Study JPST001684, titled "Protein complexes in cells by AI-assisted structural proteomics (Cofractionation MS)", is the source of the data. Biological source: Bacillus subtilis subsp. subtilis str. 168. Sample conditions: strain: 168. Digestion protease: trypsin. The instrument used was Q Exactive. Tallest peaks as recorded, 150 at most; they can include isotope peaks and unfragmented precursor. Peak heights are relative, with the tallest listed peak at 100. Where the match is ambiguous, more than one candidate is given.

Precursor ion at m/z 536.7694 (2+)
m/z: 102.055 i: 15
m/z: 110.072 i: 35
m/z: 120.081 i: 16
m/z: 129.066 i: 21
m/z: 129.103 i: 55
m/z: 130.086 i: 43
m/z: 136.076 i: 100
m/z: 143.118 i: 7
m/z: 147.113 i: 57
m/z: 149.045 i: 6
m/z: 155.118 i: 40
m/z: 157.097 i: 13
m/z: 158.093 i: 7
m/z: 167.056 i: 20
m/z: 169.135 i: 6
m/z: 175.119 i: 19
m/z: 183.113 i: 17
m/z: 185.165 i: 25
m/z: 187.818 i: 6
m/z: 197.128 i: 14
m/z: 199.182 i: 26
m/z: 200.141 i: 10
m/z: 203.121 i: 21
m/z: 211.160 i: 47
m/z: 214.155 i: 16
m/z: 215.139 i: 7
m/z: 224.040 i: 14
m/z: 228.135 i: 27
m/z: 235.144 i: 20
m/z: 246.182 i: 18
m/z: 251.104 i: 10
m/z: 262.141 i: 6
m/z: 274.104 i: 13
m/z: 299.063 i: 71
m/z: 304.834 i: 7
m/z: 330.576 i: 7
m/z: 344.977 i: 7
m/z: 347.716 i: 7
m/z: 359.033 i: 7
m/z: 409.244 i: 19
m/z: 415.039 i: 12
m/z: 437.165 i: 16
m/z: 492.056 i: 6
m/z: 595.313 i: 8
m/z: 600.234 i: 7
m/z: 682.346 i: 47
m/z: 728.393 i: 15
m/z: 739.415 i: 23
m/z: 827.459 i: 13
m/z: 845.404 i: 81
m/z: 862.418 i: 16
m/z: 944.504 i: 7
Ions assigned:
147.113 y1
246.182 y2
409.244 y3
595.313 y5
682.346 y6
845.404 y7
129.066 b2
228.135 b3
129.103 y1-18
130.086 y1-17
200.141 a3
274.104 int(SAD)
437.165 int(YSAD)
136.076 Imm-Y
What it could be: {"AGVYSADYVK": "99%"}
Mods: none
Calculated mass: 1071.5237 Da
Error: +0.5 ppm
Matched intensity: 46%
Backbone bonds with an ion: 7 of 9
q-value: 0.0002
Protein match: Threonylcarbamoyl-AMP synthase (ywlC, P39153)
Residues: 279-288
Order not shown by the fragments: A1-G2, A6-D7